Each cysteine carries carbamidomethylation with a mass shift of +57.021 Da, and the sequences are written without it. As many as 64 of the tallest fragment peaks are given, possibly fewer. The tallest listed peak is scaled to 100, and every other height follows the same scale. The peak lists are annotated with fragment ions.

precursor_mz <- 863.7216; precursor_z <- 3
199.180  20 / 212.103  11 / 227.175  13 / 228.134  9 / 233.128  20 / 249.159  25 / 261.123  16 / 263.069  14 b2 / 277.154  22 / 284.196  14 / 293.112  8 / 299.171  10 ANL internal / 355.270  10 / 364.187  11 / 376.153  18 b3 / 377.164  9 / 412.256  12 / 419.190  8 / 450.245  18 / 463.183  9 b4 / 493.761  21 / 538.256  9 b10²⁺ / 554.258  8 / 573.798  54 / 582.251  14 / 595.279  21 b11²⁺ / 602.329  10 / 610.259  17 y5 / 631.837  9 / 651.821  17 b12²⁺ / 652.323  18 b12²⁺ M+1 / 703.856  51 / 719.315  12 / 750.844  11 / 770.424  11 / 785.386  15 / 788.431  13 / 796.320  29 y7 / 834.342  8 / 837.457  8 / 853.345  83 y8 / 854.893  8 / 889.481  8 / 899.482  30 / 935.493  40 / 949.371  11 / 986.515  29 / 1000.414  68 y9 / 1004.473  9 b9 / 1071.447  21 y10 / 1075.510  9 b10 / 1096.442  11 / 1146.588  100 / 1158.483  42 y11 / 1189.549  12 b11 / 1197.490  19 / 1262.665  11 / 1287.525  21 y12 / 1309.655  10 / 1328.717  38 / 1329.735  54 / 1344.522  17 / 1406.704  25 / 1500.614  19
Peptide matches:
1. M[Oxidation]DLSKPSTQANLESAFGGESM[Dioxidation]ANR	85%
Molecular formula: C104H169N31O42S2 | Precursor error: -2.0 ppm | Explained intensity: 32% | Backbone bonds with an ion: 13 of 23 | Neutral mass: 2588.143 Da

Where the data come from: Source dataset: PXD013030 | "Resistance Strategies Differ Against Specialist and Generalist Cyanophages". The sample: organism: Synechococcus; treatment: uninfected. The peptides come from proteins digested with trypsin. Acquired on Q Exactive with HCD.